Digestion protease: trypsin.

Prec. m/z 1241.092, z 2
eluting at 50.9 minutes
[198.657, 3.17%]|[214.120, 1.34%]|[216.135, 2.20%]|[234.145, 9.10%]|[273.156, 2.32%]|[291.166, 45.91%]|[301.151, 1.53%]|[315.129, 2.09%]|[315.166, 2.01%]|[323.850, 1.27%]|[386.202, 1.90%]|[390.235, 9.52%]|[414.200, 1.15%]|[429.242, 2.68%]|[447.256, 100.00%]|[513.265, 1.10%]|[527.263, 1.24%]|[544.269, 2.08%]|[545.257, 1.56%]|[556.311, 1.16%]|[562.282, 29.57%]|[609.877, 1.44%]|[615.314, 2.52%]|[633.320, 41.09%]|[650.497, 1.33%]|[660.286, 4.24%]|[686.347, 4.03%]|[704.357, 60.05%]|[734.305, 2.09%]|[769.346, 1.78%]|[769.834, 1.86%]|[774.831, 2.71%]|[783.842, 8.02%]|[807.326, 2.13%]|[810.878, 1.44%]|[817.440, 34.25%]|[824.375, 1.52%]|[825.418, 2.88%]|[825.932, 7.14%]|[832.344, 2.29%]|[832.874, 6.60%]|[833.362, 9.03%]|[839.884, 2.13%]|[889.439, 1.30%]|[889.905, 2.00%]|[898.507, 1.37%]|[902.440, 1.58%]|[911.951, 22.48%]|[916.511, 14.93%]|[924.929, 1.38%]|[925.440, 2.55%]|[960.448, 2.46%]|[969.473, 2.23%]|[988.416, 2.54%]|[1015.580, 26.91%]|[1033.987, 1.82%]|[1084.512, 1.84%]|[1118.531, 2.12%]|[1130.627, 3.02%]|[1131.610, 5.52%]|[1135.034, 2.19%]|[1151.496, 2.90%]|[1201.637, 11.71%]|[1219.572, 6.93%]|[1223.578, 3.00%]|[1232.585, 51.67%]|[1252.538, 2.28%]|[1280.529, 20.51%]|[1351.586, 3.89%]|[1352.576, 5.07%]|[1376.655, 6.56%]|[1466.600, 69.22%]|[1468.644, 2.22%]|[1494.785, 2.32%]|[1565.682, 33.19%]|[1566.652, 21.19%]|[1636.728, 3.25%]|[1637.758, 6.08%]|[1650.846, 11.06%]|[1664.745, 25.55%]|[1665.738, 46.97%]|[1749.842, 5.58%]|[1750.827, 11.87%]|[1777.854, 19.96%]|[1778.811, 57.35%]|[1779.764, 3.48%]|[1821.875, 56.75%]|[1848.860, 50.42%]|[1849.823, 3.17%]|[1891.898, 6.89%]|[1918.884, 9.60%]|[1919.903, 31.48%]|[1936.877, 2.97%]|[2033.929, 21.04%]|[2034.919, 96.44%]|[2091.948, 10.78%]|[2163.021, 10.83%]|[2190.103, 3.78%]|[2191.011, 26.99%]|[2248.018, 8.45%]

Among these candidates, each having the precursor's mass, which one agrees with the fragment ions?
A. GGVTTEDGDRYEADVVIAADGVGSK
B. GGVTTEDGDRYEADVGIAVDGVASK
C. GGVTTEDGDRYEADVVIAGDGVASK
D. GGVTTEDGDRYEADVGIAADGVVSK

A

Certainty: very high, 99%
Identified fragments: y5 = 447.256 | b20 = 2034.919 | b14 = 1466.600 | y8 = 704.357 | y18 = 1821.875 | precursor-NH3 2+ = 1232.585 | b18 = 1848.860 | b16 isotope = 1665.738 | y3 = 291.166 | y7 = 633.320 | y9 = 817.440 | b15 = 1565.682 | b19 = 1919.903 | y6 = 562.282 | b22 = 2191.011 | y11 = 1015.580 | b16 = 1664.745 | b12 = 1280.529 | y10 = 916.511 | y13 = 1201.637 | a22 = 2163.021 | b21 = 2091.948 | y4 = 390.235 | y2 = 234.145 | b23 = 2248.018 | a19 = 1891.898 | b16 2+ = 832.874 | b7 = 660.286 | y8-H2O = 686.347 | b13 = 1351.586 | b11 = 1151.496 | y16 2+ = 825.418 | b15-NH3 2+ = 774.831 | y5-H2O = 429.242 | y7-H2O = 615.314 | b19 2+ = 960.448 | y3-H2O = 273.156 | b9 = 832.344 | a12 = 1252.538 | y2-H2O = 216.135 | int(AADG) = 315.129 | y6-H2O = 544.269 | b4 = 315.166 | y18-H2O 2+ = 902.440 | b6 = 545.257 | int(GVGS) = 301.151 | b18 2+ = 924.929 | y10-H2O = 898.507 | b3 = 214.120